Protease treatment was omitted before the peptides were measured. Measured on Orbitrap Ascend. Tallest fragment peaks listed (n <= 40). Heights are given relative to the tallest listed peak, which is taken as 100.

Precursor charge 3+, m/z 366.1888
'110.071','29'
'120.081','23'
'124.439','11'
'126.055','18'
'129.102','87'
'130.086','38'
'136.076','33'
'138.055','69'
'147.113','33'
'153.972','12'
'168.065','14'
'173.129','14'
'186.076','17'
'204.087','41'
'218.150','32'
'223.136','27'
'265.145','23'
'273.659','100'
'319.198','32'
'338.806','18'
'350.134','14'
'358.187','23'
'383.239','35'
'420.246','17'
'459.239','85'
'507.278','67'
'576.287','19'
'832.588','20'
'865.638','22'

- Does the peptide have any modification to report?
  The answer is no.

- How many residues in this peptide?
  Residue count: 11.

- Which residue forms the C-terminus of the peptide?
  Lysine, written K.

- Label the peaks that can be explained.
  147.113 y1; 218.150 y2; 319.198 y3; 420.246 y4; 507.278 y5; 459.239 b5; 129.102 y1-18; 130.086 y1-17

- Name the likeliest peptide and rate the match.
  KMAGAMSTTAK
ID confidence: very high

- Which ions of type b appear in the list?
  b5.

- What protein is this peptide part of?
  Charged multivesicular body protein 2b (CHMP2B, Q9UQN3), residues 97 to 107.

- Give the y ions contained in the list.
  y1, y2, y3, y4 and y5.

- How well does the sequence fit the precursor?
  Calculated m/z: 366.1878; error: +2.7 ppm.